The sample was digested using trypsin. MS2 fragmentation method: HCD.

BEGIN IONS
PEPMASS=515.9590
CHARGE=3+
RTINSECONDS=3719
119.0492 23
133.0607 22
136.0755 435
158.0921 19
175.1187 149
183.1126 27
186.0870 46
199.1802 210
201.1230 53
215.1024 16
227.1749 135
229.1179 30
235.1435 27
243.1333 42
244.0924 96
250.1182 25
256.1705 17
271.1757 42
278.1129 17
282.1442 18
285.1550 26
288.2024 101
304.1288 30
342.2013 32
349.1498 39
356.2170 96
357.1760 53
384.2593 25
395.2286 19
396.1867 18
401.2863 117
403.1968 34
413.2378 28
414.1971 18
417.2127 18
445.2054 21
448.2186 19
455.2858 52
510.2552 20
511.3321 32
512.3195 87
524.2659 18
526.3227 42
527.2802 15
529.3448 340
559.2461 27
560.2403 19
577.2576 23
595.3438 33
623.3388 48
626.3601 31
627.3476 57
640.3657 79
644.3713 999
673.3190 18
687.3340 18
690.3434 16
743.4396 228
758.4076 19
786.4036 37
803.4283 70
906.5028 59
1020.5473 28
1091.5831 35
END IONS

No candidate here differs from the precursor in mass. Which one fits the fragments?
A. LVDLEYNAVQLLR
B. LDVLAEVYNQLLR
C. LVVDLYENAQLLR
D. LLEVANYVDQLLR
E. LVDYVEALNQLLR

D fits best. The b and y ions that match come to 4 for A, 5 for B, 4 for C, 15 for D and 4 for E.

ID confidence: 99%
Interpreted peaks: imm Y = 136.08, y1-NH3 = 158.09, y1 = 175.12, AN internal = 186.09, a2 = 199.18, EV-CO internal = 201.12, VD internal = 215.10, b2 = 227.17, EV internal = 229.12, LE internal = 243.13, DQ internal = 244.09, NY-CO internal = 250.12, y2-NH3 = 271.18, NY internal = 278.11, VAN internal = 285.16, y2 = 288.20, LEV internal = 342.20, ANY internal = 349.15, b3 = 356.22, DQL internal = 357.18, y3-NH3 = 384.26, y3 = 401.29, LEVA internal = 413.24, EVAN internal = 414.20, VANY internal = 448.22, b4 = 455.29, y4-H2O = 511.33, y4-NH3 = 512.32, b5 = 526.32, y4 = 529.34, b6-NH3 = 623.34, y5-H2O = 626.36, y5-NH3 = 627.35, b6 = 640.37, y5 = 644.37, y6 = 743.44, b7-NH3 = 786.40, b7 = 803.43, y7 = 906.50, y8 = 1020.55, y9 = 1091.58